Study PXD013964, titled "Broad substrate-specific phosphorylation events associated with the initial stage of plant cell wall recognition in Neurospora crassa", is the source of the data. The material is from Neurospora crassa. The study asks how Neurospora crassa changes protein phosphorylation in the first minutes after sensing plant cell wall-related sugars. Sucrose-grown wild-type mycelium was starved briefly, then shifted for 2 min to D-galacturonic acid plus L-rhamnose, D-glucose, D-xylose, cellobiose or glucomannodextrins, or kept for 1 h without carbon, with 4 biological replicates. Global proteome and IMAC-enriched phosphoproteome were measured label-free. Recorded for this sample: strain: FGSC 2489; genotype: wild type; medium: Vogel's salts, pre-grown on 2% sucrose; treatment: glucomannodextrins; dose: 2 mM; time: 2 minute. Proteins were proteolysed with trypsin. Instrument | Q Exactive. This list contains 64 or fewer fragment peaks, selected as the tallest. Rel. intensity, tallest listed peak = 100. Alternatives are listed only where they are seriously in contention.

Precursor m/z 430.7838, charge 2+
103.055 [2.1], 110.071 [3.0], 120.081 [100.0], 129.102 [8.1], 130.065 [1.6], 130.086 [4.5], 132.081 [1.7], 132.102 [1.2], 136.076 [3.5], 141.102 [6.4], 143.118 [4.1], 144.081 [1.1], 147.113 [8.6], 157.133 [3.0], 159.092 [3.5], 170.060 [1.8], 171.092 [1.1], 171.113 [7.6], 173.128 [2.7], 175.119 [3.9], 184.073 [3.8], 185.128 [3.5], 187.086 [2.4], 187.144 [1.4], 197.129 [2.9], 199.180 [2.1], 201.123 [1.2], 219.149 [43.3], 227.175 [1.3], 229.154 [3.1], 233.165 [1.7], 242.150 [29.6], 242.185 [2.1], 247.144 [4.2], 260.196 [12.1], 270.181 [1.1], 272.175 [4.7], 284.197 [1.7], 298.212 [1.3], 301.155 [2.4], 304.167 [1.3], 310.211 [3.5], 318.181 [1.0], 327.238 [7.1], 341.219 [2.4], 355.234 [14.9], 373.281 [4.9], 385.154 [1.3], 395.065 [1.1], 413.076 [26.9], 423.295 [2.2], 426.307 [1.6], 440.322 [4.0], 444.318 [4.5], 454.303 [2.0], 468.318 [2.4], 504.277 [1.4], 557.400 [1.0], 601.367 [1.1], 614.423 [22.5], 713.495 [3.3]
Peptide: FVGLALLK [very strong, 99%]
Modified residues: none | Chemical formula: C43H73N9O9 | Precursor mass error: -0.1 ppm | Explained intensity: 72% | Backbone bonds with an ion: 7 of 7 | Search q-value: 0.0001 | Protein match: DUF1941-domain-containing protein (NCU06445, U9W4J8) | Organism: Neurospora crassa | Order not shown by the fragments: none
Explained peaks: 120.081 imm. F, 129.102 y1-H2O, 130.086 y1-NH3, 143.118 internal GL-CO, 147.113 y1, 157.133 internal LA-CO, 171.113 internal GL, 185.128 internal LA, 199.180 internal LL-CO, 219.149 a2, 227.175 internal LL, 242.150 internal GLA, 242.185 y2-H2O, 247.144 b2, 260.196 y2, 270.181 internal VGL, 298.212 internal LAL, 304.167 b3, 341.219 internal VGLA, 355.234 internal GLAL, 373.281 y3, 426.307 y4-H2O, 444.318 y4, 557.400 y5, 601.367 b6, 614.423 y6, 713.495 y7